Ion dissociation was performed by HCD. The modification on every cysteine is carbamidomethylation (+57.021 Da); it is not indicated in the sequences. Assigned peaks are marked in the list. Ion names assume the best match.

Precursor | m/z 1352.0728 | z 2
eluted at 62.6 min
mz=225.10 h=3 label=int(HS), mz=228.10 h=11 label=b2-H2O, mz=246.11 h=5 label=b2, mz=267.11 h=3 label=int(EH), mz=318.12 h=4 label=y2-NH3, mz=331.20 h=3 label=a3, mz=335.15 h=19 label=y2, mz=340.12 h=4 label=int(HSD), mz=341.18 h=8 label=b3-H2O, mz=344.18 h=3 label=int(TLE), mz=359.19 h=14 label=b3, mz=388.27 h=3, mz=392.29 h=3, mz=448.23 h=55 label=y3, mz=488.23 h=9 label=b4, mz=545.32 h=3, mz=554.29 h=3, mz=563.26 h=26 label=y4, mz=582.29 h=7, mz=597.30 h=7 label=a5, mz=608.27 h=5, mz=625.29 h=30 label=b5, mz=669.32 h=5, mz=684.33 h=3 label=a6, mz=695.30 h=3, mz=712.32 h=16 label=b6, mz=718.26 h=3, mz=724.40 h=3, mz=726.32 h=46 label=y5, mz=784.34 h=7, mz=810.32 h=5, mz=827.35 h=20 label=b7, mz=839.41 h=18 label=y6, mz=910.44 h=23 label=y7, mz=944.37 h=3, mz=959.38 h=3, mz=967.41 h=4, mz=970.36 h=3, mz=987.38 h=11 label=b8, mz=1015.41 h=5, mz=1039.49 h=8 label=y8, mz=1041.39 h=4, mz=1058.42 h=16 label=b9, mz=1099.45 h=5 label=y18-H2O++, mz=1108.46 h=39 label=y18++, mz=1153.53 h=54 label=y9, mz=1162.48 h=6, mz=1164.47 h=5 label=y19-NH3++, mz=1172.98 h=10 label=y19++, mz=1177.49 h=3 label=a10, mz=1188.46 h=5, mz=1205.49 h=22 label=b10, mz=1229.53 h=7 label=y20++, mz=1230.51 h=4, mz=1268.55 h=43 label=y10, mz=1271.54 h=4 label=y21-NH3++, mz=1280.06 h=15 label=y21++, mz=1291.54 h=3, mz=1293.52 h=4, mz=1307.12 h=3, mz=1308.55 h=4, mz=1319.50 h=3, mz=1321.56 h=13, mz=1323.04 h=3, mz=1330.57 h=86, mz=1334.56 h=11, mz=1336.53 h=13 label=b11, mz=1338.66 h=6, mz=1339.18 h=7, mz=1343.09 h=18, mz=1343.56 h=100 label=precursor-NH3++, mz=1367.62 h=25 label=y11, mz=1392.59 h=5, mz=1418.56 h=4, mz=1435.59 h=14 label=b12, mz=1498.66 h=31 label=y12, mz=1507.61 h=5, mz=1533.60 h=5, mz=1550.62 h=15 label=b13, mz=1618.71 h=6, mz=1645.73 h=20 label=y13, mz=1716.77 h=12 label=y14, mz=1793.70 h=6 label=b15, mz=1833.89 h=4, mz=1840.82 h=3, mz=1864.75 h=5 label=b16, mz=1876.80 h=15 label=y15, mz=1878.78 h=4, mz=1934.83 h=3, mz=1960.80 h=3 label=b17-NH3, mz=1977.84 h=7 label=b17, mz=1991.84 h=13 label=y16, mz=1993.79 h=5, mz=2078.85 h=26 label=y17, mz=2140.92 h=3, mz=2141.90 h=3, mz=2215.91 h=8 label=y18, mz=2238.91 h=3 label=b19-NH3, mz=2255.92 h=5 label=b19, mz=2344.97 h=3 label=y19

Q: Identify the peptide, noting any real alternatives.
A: [Carbamyl]-TTLEHSDCAFMVDNEAIYDICR
Match confidence: 0.99

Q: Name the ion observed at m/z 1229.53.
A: m/z: 1229.53 | Ion: y20++ | Description: the last 20 residues (LEHSDCAFMVDNEAIYDICR), charge 2+

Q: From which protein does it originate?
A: Tubulin alpha-1A chain (TUBA1A, Q71U36), residues 193 to 214 (shared; other genes: 7).

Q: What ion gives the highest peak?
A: m/z 1343.56 represents precursor-NH3++, namely the whole peptide after loss of ammonia.

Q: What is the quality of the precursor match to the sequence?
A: Calculation gives m/z 1352.0778, hence an error of -3.7 ppm.